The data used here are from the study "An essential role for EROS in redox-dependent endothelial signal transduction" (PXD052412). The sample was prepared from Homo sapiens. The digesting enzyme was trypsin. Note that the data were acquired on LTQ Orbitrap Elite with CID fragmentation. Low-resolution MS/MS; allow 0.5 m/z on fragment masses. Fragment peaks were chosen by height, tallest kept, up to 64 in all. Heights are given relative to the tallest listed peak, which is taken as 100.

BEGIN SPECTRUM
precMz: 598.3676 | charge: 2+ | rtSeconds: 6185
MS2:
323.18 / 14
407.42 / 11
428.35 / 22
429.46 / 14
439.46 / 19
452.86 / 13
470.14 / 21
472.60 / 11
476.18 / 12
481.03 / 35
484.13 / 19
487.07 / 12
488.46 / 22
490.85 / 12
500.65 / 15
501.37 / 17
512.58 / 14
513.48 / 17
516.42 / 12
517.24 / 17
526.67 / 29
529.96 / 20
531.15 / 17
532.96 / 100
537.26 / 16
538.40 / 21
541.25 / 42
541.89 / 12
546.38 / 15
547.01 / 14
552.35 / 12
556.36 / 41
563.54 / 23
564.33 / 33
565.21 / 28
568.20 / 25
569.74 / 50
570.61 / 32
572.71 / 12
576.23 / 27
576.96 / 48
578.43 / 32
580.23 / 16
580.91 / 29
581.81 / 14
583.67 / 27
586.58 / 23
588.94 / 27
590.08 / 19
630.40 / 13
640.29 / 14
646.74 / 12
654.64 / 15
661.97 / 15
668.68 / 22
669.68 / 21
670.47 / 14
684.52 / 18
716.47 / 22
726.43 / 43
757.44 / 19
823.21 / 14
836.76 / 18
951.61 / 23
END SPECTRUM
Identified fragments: y5 = 556.36, y7 +SN = 757.44, b4 = 439.46, b9 = 951.61
Candidate sequences:
1. LLIVSNPVDIL 0.40
2. LIIVSNPVDIL 0.25
3. something else 0.35
Mass alone cannot separate the I and L versions.
Observed mass: 1194.721 Da